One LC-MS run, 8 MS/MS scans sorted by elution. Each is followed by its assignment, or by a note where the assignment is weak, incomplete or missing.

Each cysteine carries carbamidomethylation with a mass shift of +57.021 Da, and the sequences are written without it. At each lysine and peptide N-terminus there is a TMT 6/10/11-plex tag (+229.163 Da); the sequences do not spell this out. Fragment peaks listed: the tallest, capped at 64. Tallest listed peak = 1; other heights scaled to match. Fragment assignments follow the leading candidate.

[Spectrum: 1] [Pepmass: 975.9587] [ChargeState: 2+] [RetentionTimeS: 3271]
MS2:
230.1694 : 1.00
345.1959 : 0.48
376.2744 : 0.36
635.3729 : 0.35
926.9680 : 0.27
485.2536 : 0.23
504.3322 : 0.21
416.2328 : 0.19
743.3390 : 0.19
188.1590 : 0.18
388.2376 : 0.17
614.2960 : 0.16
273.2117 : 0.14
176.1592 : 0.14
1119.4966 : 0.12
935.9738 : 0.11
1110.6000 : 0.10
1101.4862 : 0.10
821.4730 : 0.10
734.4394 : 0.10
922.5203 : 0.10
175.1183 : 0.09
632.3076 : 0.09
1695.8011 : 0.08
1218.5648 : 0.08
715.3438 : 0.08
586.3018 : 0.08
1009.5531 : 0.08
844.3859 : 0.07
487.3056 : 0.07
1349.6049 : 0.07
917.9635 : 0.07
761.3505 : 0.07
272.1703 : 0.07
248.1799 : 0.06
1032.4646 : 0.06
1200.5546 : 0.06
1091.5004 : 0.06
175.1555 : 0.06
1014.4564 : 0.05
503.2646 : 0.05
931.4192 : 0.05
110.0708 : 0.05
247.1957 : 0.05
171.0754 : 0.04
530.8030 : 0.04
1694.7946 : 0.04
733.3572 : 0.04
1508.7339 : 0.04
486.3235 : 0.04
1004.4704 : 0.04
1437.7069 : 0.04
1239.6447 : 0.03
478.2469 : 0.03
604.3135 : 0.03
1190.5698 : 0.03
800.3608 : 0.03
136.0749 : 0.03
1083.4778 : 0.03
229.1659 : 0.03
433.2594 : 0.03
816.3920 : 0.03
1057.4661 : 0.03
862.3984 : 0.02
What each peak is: 376.2744 y1 +K | 504.3322 y2 +Q | 635.3729 y3 +M | 734.4394 y4 +V | 821.4730 y5 +S | 922.5203 y6 +T | 1009.5531 y7 +S | 1190.5698 y8 +T(+79.97) | 345.1959 b1 +D | 416.2328 b2 +A | 503.2646 b3 +S | 632.3076 b4 +E | 761.3505 b5 +E | 486.3235 y2-18 | 487.3056 y2-17 | 1437.7069 y11-98 | 1508.7339 y12-98 | 485.2536 b3-18 | 614.2960 b4-18 | 743.3390 b5-18 | 844.3859 b6-98 | 931.4192 b7-98 | 1032.4646 b8-98 | 1119.4966 b9-98 | 1218.5648 b10-98 | 1349.6049 b11-98 | 388.2376 a2 | 604.3135 a4 | 733.3572 a5 | 926.9680 precursor-98^2 | 230.1694 intact tag
Possible sequences:
1) DASEET(+79.97)STSVMQK (60%)
2) DASEETS(+79.97)TSVMQK (25%)
3) DAS(+79.97)EETSTSVMQK (10%)
Localization is not certain.
Protein match: Nonsense-mediated mRNA decay factor SMG9 (SMG9, Q9H0W8)
Location: 51-63

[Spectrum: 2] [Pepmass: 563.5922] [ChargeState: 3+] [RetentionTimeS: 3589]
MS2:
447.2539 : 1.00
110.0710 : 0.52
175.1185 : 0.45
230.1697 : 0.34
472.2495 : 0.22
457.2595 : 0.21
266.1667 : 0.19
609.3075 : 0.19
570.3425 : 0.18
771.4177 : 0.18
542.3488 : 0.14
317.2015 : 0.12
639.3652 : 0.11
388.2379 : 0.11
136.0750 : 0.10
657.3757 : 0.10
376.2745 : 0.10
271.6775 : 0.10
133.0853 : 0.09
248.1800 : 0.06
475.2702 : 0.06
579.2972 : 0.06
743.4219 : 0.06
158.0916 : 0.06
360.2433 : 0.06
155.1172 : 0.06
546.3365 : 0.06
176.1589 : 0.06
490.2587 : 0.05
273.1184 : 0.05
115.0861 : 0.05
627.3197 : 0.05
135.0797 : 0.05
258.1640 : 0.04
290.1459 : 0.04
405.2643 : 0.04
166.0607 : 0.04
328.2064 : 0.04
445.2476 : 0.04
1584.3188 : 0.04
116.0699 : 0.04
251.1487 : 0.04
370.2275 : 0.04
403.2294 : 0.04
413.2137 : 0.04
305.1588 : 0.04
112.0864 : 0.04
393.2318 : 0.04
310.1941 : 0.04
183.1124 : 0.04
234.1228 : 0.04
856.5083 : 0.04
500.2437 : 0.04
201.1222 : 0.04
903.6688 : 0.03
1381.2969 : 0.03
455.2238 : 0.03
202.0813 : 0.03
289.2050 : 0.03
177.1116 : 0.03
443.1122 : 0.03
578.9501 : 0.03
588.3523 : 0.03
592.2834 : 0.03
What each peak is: 175.1185 y1 +R | 290.1459 y2 +D | 403.2294 y3 +L | 317.2015 b1 +S | 388.2379 b2 +A | 475.2702 b3 +S | 588.3523 b4 +L | 158.0916 y1-17 | 273.1184 y2-17 | 472.2495 y4-98 | 609.3075 y5-98 | 305.1588 y5-98^2 | 370.2275 b2-18 | 457.2595 b3-18 | 570.3425 b4-18 | 657.3757 b5-98 | 771.4177 b6-98 | 289.2050 a1 | 360.2433 a2 | 183.1124 internal-SL-18 | 201.1222 internal-SL | 251.1487 internal-LH | 110.0710 imm H | 112.0864 imm R-17 | 230.1697 intact tag
Possible sequences:
1) SASLS(+79.97)NLHS(+79.97)LDR (98%)
Modified residues: phosphorylation on S5 and phosphorylation on S9
Protein match: Protein chibby homolog 1 (CBY1, Q9Y3M2)
Location: 18-29

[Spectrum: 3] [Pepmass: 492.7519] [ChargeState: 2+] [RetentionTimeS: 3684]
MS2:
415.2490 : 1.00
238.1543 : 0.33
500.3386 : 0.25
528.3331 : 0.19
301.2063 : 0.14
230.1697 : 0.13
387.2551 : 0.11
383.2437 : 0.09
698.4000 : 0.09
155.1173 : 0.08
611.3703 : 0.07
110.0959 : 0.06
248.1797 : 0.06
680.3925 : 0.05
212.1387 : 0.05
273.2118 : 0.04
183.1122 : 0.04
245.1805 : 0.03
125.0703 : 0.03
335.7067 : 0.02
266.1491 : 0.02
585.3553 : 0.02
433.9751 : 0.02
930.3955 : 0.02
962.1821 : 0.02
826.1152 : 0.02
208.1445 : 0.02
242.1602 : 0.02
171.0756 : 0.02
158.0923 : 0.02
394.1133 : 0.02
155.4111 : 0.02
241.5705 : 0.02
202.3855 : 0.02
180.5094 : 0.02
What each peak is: 301.2063 b1 +A | 415.2490 b2 +N | 528.3331 b3 +I | 611.3703 b4-18 | 698.4000 b5-98 | 273.2118 a1 | 387.2551 a2 | 500.3386 a3 | 230.1697 intact tag
Possible sequences:
1) ANITS(+79.97)LG (50%)
2) ANIT(+79.97)SLG (50%)
Localization is not certain.
Protein match: Dihydropyrimidinase-related protein 2 (DPYSL2, Q16555)
Location: 566-572

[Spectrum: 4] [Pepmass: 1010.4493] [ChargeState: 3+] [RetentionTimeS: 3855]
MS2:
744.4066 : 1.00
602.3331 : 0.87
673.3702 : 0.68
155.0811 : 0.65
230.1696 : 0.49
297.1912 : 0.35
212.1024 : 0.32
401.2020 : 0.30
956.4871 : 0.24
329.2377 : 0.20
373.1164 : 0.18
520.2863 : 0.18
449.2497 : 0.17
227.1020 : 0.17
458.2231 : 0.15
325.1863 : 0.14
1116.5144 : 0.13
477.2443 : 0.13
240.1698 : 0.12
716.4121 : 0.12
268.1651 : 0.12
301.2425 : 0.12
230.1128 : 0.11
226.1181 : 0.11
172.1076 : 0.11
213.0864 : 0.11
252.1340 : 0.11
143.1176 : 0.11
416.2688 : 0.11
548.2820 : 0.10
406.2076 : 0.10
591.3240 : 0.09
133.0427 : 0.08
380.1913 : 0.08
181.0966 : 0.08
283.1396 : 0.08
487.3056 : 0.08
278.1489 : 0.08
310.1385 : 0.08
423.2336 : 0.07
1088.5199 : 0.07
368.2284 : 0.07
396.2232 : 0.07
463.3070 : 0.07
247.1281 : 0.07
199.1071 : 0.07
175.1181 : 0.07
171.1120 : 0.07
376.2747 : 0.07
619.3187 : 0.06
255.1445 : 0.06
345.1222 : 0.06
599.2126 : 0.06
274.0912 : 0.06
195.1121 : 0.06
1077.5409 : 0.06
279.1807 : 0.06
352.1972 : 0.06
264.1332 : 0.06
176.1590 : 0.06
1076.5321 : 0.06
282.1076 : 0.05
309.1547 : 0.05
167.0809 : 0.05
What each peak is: 247.1281 y2 +ID | 401.2020 y4 +PG | 458.2231 y5 +G | 1076.5321 y13 | 329.2377 b1 +V | 416.2688 b2 +S | 487.3056 b3 +A | 602.3331 b4 +D | 673.3702 b5 +A | 744.4066 b6 +A | 956.4871 b8 +PD | 1116.5144 b9 +C | 301.2425 a1 | 716.4121 a6 | 1088.5199 a9 | 212.1024 internal-GPG | 226.1181 internal-PGA | 252.1340 internal-PPG | 268.1651 internal-PGI | 283.1396 internal-GPGA | 309.1547 internal-PGPG | 325.1863 internal-GPGI | 373.1164 internal-PDC | 380.1913 internal-PGPGA | 406.2076 internal-PPGPG | 477.2443 internal-PPGPGA | 599.2126 internal-PDCPE | 133.0427 imm C(cam) | 230.1696 intact tag | 1077.5409 y13+i
Possible sequences:
1) VSADAAPDCPETSNQT(+79.97)PPGPGAAAGPGID (60%)
2) VSADAAPDCPETS(+79.97)NQTPPGPGAAAGPGID (15%)
3) VSADAAPDCPET(+79.97)SNQTPPGPGAAAGPGID (15%)
Localization is not certain.
Protein match: tRNA (guanine(26)-N(2))-dimethyltransferase (TRMT1, Q9NXH9)
Location: 631-659

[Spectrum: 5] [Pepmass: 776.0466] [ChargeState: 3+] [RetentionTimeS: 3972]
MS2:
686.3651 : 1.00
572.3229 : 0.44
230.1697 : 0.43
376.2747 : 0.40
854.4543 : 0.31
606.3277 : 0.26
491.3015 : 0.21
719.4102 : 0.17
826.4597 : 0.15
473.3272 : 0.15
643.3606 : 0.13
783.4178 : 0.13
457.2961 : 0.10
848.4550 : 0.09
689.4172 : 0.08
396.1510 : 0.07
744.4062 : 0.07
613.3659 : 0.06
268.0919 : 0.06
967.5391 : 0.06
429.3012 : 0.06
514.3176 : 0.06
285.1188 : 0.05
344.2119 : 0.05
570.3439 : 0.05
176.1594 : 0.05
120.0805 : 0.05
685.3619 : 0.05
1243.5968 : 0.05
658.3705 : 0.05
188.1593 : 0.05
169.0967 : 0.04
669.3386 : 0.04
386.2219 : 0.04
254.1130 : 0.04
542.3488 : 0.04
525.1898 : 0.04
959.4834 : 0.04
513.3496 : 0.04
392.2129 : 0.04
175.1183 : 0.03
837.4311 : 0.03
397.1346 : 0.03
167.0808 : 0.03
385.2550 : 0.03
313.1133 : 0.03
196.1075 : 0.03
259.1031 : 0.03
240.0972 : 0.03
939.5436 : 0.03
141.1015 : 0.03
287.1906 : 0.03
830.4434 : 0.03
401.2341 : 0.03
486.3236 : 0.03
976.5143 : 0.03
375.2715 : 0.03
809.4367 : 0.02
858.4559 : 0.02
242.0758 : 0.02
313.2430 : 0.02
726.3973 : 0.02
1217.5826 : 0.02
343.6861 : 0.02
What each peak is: 376.2747 y1 +K | 491.3015 y2 +D | 606.3277 y3 +D | 719.4102 y4 +L | 848.4550 y5 +E | 976.5143 y6 +Q | 287.1906 b1 +G | 344.2119 b2 +G | 457.2961 b3 +I | 572.3229 b4 +D | 686.3651 b5 +N | 783.4178 b6 +P | 854.4543 b7 +A | 967.5391 b8 +I | 830.4434 y5-18 | 959.4834 y6-17 | 669.3386 b5-17 | 837.4311 b7-17 | 1217.5826 b10-18 | 429.3012 a3 | 658.3705 a5 | 826.4597 a7 | 939.5436 a8 | 141.1015 internal-PA-28 | 169.0967 internal-PA | 230.1697 intact tag
Possible sequences:
1) GGIDNPAIT(+79.97)SDQELDDK (55%)
2) GGIDNPAITS(+79.97)DQELDDK (45%)
Localization is not certain.
Protein match: Rho GTPase-activating protein 5 (ARHGAP5, Q13017)
Location: 1209-1225

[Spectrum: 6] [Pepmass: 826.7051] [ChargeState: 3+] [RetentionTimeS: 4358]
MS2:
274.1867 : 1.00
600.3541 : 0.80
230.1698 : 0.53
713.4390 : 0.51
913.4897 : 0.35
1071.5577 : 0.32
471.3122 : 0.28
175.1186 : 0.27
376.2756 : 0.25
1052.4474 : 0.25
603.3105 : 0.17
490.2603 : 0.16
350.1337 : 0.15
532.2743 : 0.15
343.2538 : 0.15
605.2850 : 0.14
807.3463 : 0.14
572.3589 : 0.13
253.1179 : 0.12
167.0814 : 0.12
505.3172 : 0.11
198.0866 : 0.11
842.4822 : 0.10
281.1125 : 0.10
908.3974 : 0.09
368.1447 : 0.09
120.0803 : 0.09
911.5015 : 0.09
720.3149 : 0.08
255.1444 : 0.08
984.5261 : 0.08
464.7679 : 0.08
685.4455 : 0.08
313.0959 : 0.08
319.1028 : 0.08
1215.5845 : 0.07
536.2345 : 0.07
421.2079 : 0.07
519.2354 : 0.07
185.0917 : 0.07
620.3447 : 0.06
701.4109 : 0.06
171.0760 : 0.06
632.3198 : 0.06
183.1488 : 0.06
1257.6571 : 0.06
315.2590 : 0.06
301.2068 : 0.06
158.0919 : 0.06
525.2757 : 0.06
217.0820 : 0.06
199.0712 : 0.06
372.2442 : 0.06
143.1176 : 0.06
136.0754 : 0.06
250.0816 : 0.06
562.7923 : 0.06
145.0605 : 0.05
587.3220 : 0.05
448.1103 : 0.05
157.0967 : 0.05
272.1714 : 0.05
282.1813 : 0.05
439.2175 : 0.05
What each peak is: 175.1186 y1 +R | 274.1867 y2 +V | 490.2603 y4 +TD | 605.2850 y5 +D | 720.3149 y6 +D | 807.3463 y7 +S | 908.3974 y8 +T | 1052.4474 y10 +GS | 343.2538 b1 +L | 471.3122 b2 +Q | 600.3541 b3 +E | 713.4390 b4 +L | 842.4822 b5 +E | 158.0919 y1-17 | 911.5015 b6-98 | 1215.5845 b9-98 | 315.2590 a1 | 572.3589 a3 | 685.4455 a4 | 145.0605 internal-SG | 199.0712 internal-DT-18 | 217.0820 internal-DT | 230.1698 intact tag
Possible sequences:
1) LQELES(+79.97)CSGLGSTSDDTDVR (65%)
2) LQELESCS(+79.97)GLGSTSDDTDVR (30%)
Localization is not certain.
Protein match: GTPase-activating protein and VPS9 domain-containing protein 1 (GAPVD1, Q14C86)
Location: 735-754

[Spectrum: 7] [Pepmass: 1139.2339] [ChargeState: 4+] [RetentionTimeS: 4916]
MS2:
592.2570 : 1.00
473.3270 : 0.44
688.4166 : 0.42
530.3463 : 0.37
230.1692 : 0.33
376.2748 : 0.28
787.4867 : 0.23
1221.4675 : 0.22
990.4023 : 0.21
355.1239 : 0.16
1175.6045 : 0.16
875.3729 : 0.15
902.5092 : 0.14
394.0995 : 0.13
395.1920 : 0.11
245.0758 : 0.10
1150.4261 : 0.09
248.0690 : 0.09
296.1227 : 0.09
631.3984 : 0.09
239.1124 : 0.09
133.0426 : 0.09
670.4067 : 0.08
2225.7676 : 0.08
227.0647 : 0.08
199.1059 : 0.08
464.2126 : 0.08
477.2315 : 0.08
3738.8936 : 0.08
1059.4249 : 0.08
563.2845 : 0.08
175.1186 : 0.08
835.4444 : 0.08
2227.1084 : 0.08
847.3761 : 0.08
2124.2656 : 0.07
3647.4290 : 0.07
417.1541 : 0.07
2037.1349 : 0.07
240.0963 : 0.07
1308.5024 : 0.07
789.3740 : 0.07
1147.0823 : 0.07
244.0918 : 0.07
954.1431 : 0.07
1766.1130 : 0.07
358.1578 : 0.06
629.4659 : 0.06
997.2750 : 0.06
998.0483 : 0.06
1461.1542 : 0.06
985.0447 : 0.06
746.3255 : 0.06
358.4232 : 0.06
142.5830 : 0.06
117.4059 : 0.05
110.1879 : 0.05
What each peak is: 376.2748 y1 +K | 473.3270 y2 +P | 530.3463 y3 +G | 631.3984 y4 +T | 688.4166 y5 +G | 787.4867 y6 +V | 902.5092 y7 +D | 1175.6045 y10 +GSE | 477.2315 b2 +SC | 592.2570 b3 +D | 746.3255 b5 +PG | 875.3729 b6 +E | 990.4023 b7 +D | 1150.4261 b8 +C | 1221.4675 b9 +A | 1308.5024 b10 +S | 670.4067 y5-18 | 847.3761 a6 | 227.0647 internal-ED-18 | 244.0918 internal-QD | 245.0758 internal-ED | 248.0690 internal-SC | 358.1578 internal-DEI | 394.0995 internal-PES(+79.97) | 417.1541 internal-CQQ | 133.0426 imm C(cam) | 230.1692 intact tag
Possible sequences:
1) SCDPGEDCASCQQDEIDVVPES(+79.97)PLS(+79.97)DVGSEDVGTGPK (85%)
Modified residues: phosphorylation on S22 and phosphorylation on S25
Protein match: Poly(ADP-ribose) glycohydrolase (PARG, Q86W56)
Location: 240-276

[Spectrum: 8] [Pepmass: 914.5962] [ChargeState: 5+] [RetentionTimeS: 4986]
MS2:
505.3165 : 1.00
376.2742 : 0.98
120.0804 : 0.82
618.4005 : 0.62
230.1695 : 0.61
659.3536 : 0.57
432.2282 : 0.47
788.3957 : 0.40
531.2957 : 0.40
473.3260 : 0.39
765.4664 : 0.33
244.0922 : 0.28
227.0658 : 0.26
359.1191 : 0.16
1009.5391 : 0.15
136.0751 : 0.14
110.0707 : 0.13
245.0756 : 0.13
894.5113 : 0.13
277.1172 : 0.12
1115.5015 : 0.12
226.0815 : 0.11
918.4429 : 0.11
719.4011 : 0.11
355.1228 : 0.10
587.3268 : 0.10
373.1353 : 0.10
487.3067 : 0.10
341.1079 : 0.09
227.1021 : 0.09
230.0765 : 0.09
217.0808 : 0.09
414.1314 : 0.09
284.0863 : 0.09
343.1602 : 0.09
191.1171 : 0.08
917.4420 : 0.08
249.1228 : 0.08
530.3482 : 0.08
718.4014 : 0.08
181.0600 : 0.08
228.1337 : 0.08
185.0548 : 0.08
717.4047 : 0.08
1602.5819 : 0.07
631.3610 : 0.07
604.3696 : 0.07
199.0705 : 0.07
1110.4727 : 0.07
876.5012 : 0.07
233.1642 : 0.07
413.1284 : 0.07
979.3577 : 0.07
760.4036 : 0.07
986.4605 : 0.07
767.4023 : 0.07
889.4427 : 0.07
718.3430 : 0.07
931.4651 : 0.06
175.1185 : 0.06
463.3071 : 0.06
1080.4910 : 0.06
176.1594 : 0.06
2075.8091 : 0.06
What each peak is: 376.2742 y1 +K | 505.3165 y2 +E | 618.4005 y3 +L | 765.4664 y4 +F | 894.5113 y5 +E | 1009.5391 y6 +D | 432.2282 b2 +SD | 531.2957 b3 +V | 659.3536 b4 +Q | 788.3957 b5 +E | 917.4420 b6 +E | 487.3067 y2-18 | 876.5012 y5-18 | 986.4605 b7-98 | 1115.5015 b8-98 | 631.3610 a4 | 760.4036 a5 | 889.4427 a6 | 199.0705 internal-DT-18 | 217.0808 internal-DT | 226.0815 internal-NE-18 | 227.0658 internal-ED-18 | 228.1337 internal-VQ | 230.0765 internal-DN | 244.0922 internal-NE | 245.0756 internal-ED | 249.1228 internal-FE-28 | 277.1172 internal-FE | 341.1079 internal-EDN-18 | 343.1602 internal-DVQ | 355.1228 internal-QDE-18 | 359.1191 internal-EDN | 373.1353 internal-QDE | 120.0804 imm F | 230.1695 intact tag
Possible sequences:
1) SDVQEES(+79.97)EGS(+79.97)DTDDNKDSAAFEDNEVQDEFLEK (30%)
2) SDVQEES(+79.97)EGSDTDDNKDS(+79.97)AAFEDNEVQDEFLEK (25%)
3) SDVQEES(+79.97)EGSDT(+79.97)DDNKDSAAFEDNEVQDEFLEK (15%)
4) SDVQEESEGS(+79.97)DTDDNKDS(+79.97)AAFEDNEVQDEFLEK (5%)
Localization is not certain.

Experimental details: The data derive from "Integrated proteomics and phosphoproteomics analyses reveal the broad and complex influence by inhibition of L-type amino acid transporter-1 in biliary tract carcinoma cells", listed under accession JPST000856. Sample: Homo sapiens. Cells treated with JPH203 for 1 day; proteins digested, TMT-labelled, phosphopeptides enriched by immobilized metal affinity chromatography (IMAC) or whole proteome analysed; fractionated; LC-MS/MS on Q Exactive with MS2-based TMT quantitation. Recorded for this sample: strain: KKU-100; material: biliary tract cancer cells; extract: IMAC phosphopeptide enrichment. Cleaved with trypsin. Recorded on Q Exactive.